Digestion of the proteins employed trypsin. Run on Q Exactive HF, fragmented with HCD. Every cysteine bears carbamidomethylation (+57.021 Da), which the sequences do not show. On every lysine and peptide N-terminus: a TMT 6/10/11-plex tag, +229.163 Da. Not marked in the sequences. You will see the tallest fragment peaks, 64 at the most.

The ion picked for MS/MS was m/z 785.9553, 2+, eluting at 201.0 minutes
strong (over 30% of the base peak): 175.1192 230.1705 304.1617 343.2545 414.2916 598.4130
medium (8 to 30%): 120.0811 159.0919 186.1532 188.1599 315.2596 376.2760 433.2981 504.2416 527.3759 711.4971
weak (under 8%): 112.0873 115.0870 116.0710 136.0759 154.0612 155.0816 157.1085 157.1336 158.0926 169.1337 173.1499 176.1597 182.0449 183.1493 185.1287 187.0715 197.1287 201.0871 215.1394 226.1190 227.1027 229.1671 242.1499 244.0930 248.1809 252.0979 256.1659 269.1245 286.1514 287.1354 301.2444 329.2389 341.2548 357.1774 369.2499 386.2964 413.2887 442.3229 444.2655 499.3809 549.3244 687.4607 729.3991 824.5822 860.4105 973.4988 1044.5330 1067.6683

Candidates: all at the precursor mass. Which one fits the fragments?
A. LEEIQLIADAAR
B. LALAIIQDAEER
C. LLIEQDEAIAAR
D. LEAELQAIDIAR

Answer: B (LALAIIQDAEER).

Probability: 99%
Annotated peaks:
| m/z | ion |
|---|---|
| 112.0873 | imm. R-NH3 |
| 157.1085 | y1-H2O |
| 157.1336 | int AL-CO |
| 158.0926 | y1-NH3 |
| 175.1192 | y1 |
| 185.1287 | int AL |
| 187.0715 | int DA |
| 201.0871 | int AE |
| 230.1705 | whole tag |
| 242.1499 | int IQ |
| 244.0930 | int QD |
| 256.1659 | int ALA |
| 286.1514 | y2-H2O |
| 287.1354 | y2-NH3 |
| 304.1617 | y2 |
| 315.2596 | a1 |
| 343.2545 | b1 |
| 357.1774 | int IQD |
| 369.2499 | int ALAI |
| 386.2964 | a2 |
| 414.2916 | b2 |
| 499.3809 | a3 |
| 504.2416 | y4 |
| 527.3759 | b3 |
| 598.4130 | b4 |
| 711.4971 | b5 |
| 824.5822 | b6 |
| 860.4105 | y7 |
| 973.4988 | y8 |
| 1044.5330 | y9 |
| 1067.6683 | b8 |